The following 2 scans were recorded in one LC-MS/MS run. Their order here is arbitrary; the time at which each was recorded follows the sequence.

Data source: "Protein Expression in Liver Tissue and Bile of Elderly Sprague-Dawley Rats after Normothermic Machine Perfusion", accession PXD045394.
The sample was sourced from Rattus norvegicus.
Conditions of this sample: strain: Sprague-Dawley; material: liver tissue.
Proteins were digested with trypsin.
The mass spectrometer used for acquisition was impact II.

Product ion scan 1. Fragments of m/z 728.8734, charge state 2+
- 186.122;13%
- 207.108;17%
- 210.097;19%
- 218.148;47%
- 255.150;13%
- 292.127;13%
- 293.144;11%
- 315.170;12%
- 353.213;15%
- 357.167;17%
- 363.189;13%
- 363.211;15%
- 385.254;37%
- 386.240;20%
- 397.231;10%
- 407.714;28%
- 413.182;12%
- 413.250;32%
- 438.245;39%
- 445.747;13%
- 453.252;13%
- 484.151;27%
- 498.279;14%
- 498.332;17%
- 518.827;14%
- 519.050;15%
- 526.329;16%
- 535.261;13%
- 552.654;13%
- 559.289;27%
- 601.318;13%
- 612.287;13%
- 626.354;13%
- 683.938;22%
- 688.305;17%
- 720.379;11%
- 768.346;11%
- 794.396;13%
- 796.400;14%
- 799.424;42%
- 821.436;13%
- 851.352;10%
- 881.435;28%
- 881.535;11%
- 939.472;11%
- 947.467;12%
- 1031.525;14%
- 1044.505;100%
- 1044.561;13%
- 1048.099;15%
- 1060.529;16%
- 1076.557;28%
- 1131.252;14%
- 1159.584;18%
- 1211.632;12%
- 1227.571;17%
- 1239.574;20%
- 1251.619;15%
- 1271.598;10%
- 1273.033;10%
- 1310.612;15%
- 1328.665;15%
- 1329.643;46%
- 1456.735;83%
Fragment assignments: 186.122 b2, 218.148 y2, 292.127 internal GYA, 385.254 a4, 413.250 b4, 445.747 b8 2+, 559.289 b5-NH3, 794.396 y7, 881.435 y8, 1044.505 y9, 1076.557 b10, 1310.612 b12, 1328.665 y12, 1456.735 precursor
Candidate: KGNIYSINEGYAK
Confidence: firm
RT (min): 30.8

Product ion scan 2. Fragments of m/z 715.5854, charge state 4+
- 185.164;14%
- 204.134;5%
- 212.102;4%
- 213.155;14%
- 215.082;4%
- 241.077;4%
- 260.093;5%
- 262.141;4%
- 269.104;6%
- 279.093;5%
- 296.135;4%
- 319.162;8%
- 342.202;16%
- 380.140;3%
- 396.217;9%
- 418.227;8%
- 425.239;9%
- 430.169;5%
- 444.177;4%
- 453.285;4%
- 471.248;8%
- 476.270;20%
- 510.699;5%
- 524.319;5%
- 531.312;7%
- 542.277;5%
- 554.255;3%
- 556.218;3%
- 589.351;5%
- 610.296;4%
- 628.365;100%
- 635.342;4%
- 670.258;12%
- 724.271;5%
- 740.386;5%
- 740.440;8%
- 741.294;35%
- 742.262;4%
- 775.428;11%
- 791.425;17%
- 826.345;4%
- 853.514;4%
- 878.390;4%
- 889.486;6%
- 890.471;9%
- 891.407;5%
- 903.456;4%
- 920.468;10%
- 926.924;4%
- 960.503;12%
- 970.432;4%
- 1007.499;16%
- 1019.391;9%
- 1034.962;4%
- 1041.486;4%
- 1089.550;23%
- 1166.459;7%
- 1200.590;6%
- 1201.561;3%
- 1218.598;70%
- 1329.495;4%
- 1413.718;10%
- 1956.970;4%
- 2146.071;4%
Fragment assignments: 204.134 y2, 212.102 internal PN, 269.104 internal HM, 296.135 b3, 319.162 y3, 396.217 y7 2+, 418.227 y4, 425.239 internal PLVD, 444.177 b8-NH3 2+, 531.312 y5, 556.218 b5, 628.365 y6, 670.258 b6, 724.271 b7-NH3, 741.294 b7, 791.425 y7, 826.345 b14-NH3 2+, 891.407 b15 2+, 903.456 y8-NH3, 920.468 y8, 926.924 b16 2+, 970.432 b17 2+, 1007.499 y9, 1019.391 b9, 1034.962 b18 2+, 1166.459 b10, 1329.495 b11
Candidate: GTHMENAYDFYKPNLASEYPLVDGK
Confidence: firm
RT (min): 68.3